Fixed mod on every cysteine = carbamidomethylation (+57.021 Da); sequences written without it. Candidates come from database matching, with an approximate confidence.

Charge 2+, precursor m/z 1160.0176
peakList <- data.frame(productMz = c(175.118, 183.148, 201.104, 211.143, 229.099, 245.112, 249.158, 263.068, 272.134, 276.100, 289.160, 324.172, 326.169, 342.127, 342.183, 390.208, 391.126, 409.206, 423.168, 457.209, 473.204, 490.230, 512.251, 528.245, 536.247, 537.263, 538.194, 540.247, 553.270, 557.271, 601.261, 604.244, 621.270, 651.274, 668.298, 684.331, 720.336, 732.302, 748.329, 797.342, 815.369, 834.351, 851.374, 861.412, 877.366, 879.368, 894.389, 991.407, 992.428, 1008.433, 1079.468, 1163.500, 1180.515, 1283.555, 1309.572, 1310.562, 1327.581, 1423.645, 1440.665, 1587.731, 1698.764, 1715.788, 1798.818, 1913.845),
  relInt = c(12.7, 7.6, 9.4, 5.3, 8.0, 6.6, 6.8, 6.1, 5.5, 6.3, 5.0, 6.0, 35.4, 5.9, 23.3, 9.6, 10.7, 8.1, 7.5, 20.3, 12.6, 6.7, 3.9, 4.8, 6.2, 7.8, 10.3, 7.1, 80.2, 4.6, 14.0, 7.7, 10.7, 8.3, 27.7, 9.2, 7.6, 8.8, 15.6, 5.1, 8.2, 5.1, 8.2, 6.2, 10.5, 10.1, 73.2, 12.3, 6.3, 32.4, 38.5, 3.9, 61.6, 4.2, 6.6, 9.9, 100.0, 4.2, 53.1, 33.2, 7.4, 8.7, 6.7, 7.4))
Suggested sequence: MPLDM[+15.9949]QFIFTANPEDYTNR - 99%
Calculated monoisotopic mass: 2318.0348 Da
Intensity explained: 90%
Cleavages seen: 17 of 18
Protein: Mg-chelatase subunit ChlI-like protein (Fjoh_4336, A5FBS5)
Residues: 215-233
Protein's organism: Flavobacterium johnsoniae
Neutral mass: 2318.021 Da
Peak annotations: y_11 (1327.581), y_4 (553.270), y_7 (894.389), y_10 (1180.515), y_12 (1440.665), y_9 (1079.468), int. PLD (326.169), y_13 (1587.731), y_8 (1008.433), y_5 (668.298), b_3 (342.183), b_4 (457.209), int. PLDM[+15.9949]QF (748.329), int. PLDM[+15.9949]Q (601.261), y_1 (175.118), int. PLDM[+15.9949] (473.204), y_8-17 (991.407), int. DM[+15.9949]Q (391.126), y_7-17 (877.366), int. DM[+15.9949]QF (538.194), b_7 (879.368), y_11-17 (1310.562), y_3 (390.208), a_2 (201.104), b_6 (732.302), y_14 (1715.788), y_5-17 (651.274), a_7 (851.374), b_7-64 (815.369), b_2 (229.099), b_5 (604.244), int. PL-28 (183.148), int. M[+15.9949]QF (423.168), y_16-64 (1913.845), y_14-17 (1698.764), b_5-64 (540.247), y_15-64 (1798.818), y_11-18 (1309.572), int. M[+15.9949]Q (276.100), y_4-17 (536.247), int. DM[+15.9949] (263.068), b_3-18 (324.172), int. PED (342.127), y_2-17 (272.134), int. PL (211.143), y_6 (797.342), y_2 (289.160), y_12-17 (1423.645), y_10-17 (1163.500)

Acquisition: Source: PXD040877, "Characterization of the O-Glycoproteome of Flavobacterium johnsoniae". The sample derives from Flavobacterium johnsoniae UW101. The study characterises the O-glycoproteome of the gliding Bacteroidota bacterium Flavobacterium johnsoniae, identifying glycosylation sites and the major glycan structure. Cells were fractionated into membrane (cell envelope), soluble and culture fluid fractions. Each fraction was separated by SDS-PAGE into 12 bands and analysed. The sample: strain: UW101; material: soluble fraction; extract: SDS-PAGE gel bands, trypsin digest. enzyme=trypsin. The spectra were recorded on Orbitrap Fusion Lumos.